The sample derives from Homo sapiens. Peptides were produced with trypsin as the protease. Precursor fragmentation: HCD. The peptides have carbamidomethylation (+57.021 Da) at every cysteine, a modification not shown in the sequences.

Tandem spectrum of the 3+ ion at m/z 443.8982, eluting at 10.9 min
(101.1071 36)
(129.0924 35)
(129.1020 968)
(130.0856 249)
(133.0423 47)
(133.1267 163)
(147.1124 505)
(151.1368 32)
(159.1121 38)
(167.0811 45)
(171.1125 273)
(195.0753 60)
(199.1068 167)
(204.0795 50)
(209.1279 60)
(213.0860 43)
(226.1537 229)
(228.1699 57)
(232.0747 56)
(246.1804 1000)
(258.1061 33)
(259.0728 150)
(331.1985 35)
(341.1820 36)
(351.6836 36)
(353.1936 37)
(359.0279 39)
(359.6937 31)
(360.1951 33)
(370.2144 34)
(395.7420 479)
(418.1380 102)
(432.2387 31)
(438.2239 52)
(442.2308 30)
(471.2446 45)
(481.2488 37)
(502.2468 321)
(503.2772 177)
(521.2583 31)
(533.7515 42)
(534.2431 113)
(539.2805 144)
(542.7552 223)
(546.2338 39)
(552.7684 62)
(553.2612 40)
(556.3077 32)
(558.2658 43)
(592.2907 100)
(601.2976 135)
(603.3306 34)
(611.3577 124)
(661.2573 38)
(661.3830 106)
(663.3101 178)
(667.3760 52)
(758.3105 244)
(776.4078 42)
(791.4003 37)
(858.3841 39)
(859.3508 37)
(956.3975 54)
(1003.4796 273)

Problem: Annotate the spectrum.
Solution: y1+ +K at 147.1124, y2+ +V at 246.1804, y4+ +AD at 432.2387, y5+ +A at 503.2772, y6+ +C at 663.3101, y7+ +K at 791.4003, y9+ +PD at 1003.4796, y9++ at 502.2468, y10++ +T at 552.7684, y11++ +P at 601.2976, b2+ +KP at 226.1537, b5+ +TPD at 539.2805, b6+ +K at 667.3760, b10++ at 542.7552, b11++ +V at 592.2907, y1-H2O+ at 129.1020, y1-NH3+ at 130.0856, y2-H2O+ at 228.1699, b2-NH3+ at 209.1279, b10-H2O++ at 533.7515, b10-NH3++ at 534.2431, a1+ at 101.1071, parent-NH3+++ at 438.2239, PT-CO internal at 171.1125, PT internal at 199.1068, CA-CO internal at 204.0795, PD internal at 213.0860, CA internal at 232.0747, AAD internal at 258.1061, PDK internal at 341.1820, CAAD internal at 418.1380, TPDK internal at 442.2308, immonium C(cam) at 133.0423

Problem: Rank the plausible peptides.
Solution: KPTPDKCAADVK
Confidence in the match: 99%

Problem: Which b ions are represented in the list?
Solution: b2, b5, b6, b10 and b11.

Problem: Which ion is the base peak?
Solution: The annotation at m/z 246.1804 is y2+, which stands for the last 2 residues (VK), charge 1+.